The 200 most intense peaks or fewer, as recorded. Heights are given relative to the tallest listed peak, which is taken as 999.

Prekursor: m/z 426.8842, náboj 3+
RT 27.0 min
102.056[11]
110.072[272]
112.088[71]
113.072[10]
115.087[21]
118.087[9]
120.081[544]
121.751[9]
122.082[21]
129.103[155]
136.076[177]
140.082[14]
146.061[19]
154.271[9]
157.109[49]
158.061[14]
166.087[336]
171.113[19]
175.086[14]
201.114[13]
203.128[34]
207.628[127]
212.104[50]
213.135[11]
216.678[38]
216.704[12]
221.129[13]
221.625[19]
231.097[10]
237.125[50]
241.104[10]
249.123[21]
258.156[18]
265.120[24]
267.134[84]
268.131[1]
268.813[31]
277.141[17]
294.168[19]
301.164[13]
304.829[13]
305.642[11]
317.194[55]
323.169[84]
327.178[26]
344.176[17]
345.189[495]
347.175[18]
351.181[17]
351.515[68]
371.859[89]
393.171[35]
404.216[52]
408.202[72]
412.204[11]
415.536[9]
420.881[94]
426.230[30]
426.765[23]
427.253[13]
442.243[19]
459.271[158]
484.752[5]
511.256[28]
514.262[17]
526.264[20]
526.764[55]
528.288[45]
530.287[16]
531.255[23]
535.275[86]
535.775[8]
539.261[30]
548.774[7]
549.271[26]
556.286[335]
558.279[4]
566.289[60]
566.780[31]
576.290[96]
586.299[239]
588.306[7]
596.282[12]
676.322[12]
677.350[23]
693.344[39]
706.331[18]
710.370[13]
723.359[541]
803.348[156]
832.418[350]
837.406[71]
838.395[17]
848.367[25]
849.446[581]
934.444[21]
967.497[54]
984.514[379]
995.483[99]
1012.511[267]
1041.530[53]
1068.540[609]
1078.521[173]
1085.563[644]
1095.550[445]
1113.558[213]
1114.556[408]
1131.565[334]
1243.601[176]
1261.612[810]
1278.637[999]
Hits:
  RTSPNHRYTF (almost certain)
Mods: none
Molecular formula: C56H83N19O16
Calculated mass: 1277.6265 Da
Error: +3.3 ppm
Backbone bonds with an ion: 8 of 9
Protein match: Vesicle-fusing ATPase (NSF, P46459)
Location: 38-47
Taxon: Homo sapiens
Order not shown by the fragments: R1-T2
Ion assignments: immonium H (110.072), immonium R-NH3 (112.088), immonium F (120.081), immonium Y (136.076), y1 (166.087), int. PN (212.104), b4^2+ (221.625), int. YT-CO (237.125), y2-H2O (249.123), b2 (258.156), int. YT (265.120), y2 (267.134), int. HR (294.168), a3 (317.194), b3-H2O (327.178), b3 (345.189), b6^2+ (347.175), precursor-H2O^3+ (420.881), b4 (442.243), a5 (528.288), b5-NH3 (539.261), b9-NH3^2+ (548.774), b5 (556.286), int. HRYT (558.279), y4 (586.299), b6-NH3 (676.322), b6 (693.344), y5-NH3 (706.331), y5 (723.359), b7-NH3 (832.418), y6 (837.406), b7 (849.446), y7 (934.444), a8 (984.514), b8-NH3 (995.483), b8 (1012.511), a9 (1085.563), b9-H2O (1095.550), b9 (1113.558), precursor (1278.637)

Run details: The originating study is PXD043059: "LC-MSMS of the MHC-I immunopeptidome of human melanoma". The sample is from Homo sapiens. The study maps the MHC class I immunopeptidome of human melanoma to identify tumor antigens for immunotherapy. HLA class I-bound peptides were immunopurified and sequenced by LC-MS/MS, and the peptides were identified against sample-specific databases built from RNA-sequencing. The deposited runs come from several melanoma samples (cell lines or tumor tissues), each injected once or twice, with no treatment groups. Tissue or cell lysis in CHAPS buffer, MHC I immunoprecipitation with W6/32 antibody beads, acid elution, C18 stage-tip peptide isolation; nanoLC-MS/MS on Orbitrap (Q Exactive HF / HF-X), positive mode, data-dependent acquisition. Sample details: extract: MHC class I immunoprecipitated peptides. The analysis was done without digesting the sample with a protease.